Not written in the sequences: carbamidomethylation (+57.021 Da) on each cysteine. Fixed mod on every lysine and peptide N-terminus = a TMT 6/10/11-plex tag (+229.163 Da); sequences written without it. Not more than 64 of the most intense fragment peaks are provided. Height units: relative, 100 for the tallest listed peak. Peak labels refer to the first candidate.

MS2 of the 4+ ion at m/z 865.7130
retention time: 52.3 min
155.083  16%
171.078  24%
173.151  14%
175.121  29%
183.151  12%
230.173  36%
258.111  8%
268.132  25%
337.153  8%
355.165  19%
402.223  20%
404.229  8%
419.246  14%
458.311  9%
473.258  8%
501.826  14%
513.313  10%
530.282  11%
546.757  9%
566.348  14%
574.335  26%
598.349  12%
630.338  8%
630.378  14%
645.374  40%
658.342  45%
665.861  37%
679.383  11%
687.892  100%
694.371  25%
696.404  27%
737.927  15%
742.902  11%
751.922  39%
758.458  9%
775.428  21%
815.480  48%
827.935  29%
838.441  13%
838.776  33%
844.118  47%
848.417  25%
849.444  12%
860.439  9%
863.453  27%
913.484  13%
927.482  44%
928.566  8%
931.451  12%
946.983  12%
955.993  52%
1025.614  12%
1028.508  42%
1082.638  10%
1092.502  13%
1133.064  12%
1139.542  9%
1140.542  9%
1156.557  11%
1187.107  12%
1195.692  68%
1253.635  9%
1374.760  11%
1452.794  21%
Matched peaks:
y1 +R	175.12
y4 +TGA	404.23
y6 +GL	574.34
y7 +A	645.37
y8 +I	758.46
y9 +G	815.48
y10 +L	928.57
y11 +P	1025.61
y11²⁺	513.31
y12 +G	1082.64
y13 +P[Oxidation]	1195.69
y13²⁺	598.35
y16 +P[Oxidation]GS	1452.79
y17²⁺ +P	775.43
b2 +GD	402.22
b3 +A	473.26
b4 +G	530.28
b5 +Q	658.34
b11²⁺	742.90
b13²⁺ +P[Oxidation]G	827.94
b14²⁺ +A	863.45
b15²⁺ +Q	927.48
b16²⁺ +G	955.99
b20²⁺	1133.06
b16-H2O²⁺	946.98
internal GP	155.08
internal P[Oxidation]G	171.08
internal P[Oxidation]GS	258.11
internal GPP[Oxidation]	268.13
internal P[Oxidation]P[Oxidation]GA	355.17
intact tag	230.17
Peptide matches:
#1 GDAGQP[Oxidation]GEKGP[Oxidation]P[Oxidation]GAQGPP[Oxidation]GSP[Oxidation]GPLGIAGLTGAR, 70%
Precursor neutral mass: 3458.823 Da

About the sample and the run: Proteins were proteolysed with trypsin. Peptides were fragmented with HCD and the spectra were recorded on Q Exactive.